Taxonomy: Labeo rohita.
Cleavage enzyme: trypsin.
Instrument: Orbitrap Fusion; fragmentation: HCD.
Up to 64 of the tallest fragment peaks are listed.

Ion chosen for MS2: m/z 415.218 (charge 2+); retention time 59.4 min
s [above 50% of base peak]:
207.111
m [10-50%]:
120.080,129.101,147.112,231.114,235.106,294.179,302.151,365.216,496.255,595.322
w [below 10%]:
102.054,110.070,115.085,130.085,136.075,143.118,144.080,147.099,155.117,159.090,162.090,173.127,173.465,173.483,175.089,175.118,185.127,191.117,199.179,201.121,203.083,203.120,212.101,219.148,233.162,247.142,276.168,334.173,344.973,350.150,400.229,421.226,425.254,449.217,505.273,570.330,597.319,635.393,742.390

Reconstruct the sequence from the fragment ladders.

Precursor at m/z 415.218 and 2+, hence neutral mass 828.421 Da.

Start at 19.018 (water plus a proton) and follow the y series from the C-terminus:
y1 147.112: +128.094 = K
y2 294.179: +147.067 = F
y3 365.216: +71.037 = A
y4 496.255: +131.039 = M
y5 595.322: +99.067 = V
y6 742.390: +147.068 = F
From the end of the y ladder to the whole peptide (MH+): 87.04 = S

b series, reading in from the N-terminus, initial value a proton (1.007):
b2 235.106: +234.099 = a mass that would fit A + Y, or F + S, or H + P
b3 334.173: +99.067 = V

The peptide SFVMAFK is the match, with a theoretical mass of 828.420 Da.

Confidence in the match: 0.99
Fragment assignments:
a2 207.111
immonium F 120.080
y5 595.322
y2 294.179
y4 496.255
y3 365.216
y1 147.112
b2 235.106
VMA internal 302.151
VM internal 231.114
y1-H2O 129.101
VM-CO internal 203.120
y1-NH3 130.085
FV-CO internal 219.148
MA internal 203.083
y2-H2O 276.168
FV internal 247.142
b3 334.173
MAF internal 350.150
y6 742.390
MA-CO internal 175.089
FVMA internal 449.217